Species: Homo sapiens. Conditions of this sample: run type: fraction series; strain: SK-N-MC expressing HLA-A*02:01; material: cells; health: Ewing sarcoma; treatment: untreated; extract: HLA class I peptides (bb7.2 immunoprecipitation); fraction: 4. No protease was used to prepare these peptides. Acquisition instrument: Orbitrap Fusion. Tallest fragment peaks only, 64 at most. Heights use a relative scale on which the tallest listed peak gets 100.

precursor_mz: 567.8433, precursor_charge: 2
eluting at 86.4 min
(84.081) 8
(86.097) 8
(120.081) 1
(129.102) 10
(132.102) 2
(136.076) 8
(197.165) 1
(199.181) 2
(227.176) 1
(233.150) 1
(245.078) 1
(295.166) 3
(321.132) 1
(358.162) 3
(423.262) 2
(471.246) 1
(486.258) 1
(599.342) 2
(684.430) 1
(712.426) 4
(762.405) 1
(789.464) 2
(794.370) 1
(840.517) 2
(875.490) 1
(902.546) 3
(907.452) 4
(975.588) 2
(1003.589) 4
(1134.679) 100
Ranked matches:
1) KIEDLIKYL (99%)
Chemical formula: C54H91N11O15
Monoisotopic mass: 1133.6696 Da
Precursor error: +2.1 ppm
Bond coverage: 5 of 8
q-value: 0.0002
Taxon: Homo sapiens
Measured neutral mass: 1133.672 Da
Residues whose order the peaks leave open: K1-D4
Assigned peaks: y1 +L 132.102 | y2 +Y 295.166 | y3 +K 423.262 | b4 486.258 | b5 +L 599.342 | b6 +I 712.426 | b7 +K 840.517 | b8 +Y 1003.589 | y7-H2O 875.490 | a6 684.430 | a8 975.588 | precursor 1134.679 | K-NH3 immonium 84.081 | L/I immonium 86.097 | Y immonium 136.076